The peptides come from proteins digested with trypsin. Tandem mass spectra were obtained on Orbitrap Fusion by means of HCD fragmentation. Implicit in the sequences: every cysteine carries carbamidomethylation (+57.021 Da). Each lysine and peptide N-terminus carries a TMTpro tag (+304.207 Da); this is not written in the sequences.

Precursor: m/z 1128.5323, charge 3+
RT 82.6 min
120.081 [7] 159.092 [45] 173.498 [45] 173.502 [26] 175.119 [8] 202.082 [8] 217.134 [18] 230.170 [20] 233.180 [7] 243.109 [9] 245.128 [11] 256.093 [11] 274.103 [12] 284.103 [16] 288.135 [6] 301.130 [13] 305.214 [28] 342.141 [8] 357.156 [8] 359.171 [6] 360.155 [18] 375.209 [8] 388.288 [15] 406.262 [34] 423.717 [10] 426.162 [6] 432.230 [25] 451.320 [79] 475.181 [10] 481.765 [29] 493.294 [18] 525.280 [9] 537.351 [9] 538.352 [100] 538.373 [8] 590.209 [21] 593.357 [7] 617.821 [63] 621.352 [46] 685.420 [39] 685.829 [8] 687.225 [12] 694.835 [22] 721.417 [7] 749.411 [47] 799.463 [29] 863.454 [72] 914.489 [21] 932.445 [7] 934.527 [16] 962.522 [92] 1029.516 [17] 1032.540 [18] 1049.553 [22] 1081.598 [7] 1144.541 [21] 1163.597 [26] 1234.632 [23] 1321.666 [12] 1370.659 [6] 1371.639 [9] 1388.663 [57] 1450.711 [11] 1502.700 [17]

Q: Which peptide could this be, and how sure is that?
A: TSQQNVSNASEGSTWNPFDDDNFSK
How sure: 0.99

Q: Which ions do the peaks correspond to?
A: 538.352 y(2), 962.522 b(6), 451.320 y(1), 863.454 b(5), 1388.663 y(9), 749.411 b(4), 621.352 b(3), 159.092 Imm-W, 685.420 y(3), 406.262 b(1), 799.463 y(4), 305.214 cleaved tag, 1163.597 b(8), 1234.632 b(9), 694.835 y(9)++, 1049.553 b(7), 1144.541 y(7), 590.209 int PFDDD, 914.489 y(5), 217.134 int PF-CO, 360.155 int PFD, 493.294 b(2), 1029.516 y(6), 1502.700 y(10), 934.527 a(6), 301.130 int WN, 274.103 int SEG, 1321.666 b(10), 1450.711 b(11), 245.128 int PF, 256.093 int SEG-H2O, 475.181 int PFDD, 243.109 int QN, 1371.639 y(9)-NH3, 685.829 y(9)-H2O++, 202.082 int SN, 120.081 Imm-F, 721.417 a(4), 593.357 a(3), 1370.659 y(9)-H2O, 288.135 int TW, 359.171 int NPF

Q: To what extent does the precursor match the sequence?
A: The m/z calculates to 1128.5351, so the error is -2.5 ppm.